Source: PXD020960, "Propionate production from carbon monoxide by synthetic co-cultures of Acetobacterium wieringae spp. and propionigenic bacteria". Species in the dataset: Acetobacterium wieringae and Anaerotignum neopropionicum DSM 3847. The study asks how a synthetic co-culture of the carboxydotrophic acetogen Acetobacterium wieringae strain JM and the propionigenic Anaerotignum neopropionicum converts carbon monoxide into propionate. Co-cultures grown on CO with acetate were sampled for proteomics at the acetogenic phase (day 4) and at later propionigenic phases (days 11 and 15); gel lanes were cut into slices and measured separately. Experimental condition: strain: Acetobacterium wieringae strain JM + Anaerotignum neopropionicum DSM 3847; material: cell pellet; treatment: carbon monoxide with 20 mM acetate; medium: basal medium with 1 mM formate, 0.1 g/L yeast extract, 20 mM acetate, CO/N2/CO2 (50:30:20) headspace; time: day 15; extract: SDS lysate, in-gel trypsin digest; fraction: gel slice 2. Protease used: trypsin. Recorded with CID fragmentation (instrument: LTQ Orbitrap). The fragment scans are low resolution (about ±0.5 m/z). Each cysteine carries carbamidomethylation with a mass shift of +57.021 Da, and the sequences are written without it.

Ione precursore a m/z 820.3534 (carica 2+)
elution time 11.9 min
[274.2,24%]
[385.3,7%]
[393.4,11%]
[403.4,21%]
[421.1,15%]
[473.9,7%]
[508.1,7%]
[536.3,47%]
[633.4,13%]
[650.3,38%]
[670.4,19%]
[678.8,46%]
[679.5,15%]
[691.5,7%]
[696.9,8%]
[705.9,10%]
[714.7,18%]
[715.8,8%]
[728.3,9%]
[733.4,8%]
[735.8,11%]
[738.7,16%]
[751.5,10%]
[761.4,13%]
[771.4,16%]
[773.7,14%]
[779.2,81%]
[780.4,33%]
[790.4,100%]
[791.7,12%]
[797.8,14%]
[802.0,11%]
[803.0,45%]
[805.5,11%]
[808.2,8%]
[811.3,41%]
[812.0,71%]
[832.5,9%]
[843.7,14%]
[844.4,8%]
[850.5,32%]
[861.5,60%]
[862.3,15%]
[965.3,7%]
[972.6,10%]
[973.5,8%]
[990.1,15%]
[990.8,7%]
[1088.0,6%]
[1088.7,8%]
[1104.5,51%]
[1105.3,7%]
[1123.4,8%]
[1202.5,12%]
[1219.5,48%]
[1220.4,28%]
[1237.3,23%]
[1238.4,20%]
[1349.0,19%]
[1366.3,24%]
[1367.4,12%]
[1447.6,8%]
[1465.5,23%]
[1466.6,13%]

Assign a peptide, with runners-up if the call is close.
[Gln->pyro-Glu]-QTAHDNEAGSQDEVR - very strong

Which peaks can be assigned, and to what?
790.4 = y7, 779.2 = b7, 861.5 = y8, 1104.5 = y10, 1219.5 = y11, 536.3 = b5, 678.8 = y12(2+), 811.3 = precursor-H2O(2+), 650.3 = b6, 780.4 = b7 13C, 850.5 = b8, 1220.4 = y11 13C, 274.2 = y2, 1465.5 = b14, 421.1 = b4, 862.3 = y8 13C, 761.4 = b7-H2O, 1466.6 = b14 13C, 1202.5 = y11-NH3, 733.4 = y6, 1447.6 = b14-H2O, 385.3 = y3-H2O, 508.1 = a5